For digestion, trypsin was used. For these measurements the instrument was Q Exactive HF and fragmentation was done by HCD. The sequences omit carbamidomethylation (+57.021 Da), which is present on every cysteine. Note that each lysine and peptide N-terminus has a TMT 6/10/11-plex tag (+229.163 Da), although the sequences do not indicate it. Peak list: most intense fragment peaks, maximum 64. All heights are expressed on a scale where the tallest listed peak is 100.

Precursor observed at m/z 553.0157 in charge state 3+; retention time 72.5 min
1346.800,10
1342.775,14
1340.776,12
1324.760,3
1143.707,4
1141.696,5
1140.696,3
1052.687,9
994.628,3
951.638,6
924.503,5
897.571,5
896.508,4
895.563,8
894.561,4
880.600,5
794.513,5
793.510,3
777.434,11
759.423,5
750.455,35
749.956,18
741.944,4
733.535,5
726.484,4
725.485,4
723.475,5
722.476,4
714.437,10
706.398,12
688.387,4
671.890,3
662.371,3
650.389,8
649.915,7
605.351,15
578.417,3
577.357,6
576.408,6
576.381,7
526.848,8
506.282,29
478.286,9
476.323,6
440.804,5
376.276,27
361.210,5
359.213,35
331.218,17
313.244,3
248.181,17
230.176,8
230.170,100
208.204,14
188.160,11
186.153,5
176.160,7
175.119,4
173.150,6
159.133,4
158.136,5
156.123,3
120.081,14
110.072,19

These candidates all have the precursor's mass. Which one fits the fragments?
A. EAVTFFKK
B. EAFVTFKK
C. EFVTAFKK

Answer C: EFVTAFKK. Matched b and y ion counts: 8 for A, 8 for B and 16 for C.

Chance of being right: 0.99
Peak identities: 230.170: whole tag | 359.213: b(1) | 506.282: b(2) | 376.276: y(1) | 331.218: a(1) | 605.351: b(3) | 120.081: imm F | 706.398: b(4) | 777.434: b(5) | 1052.687: y(5) | 478.286: a(2) | 526.848: y(5)++ | 576.381: y(6)++ | 649.915: y(7)++ | 476.323: y(4)++ | 951.638: y(4) | 577.357: a(3) | 733.535: y(2) | 759.423: b(5)-H2O | 924.503: b(6) | 880.600: y(3) | 440.804: y(3)++ | 688.387: b(4)-H2O | 896.508: a(6)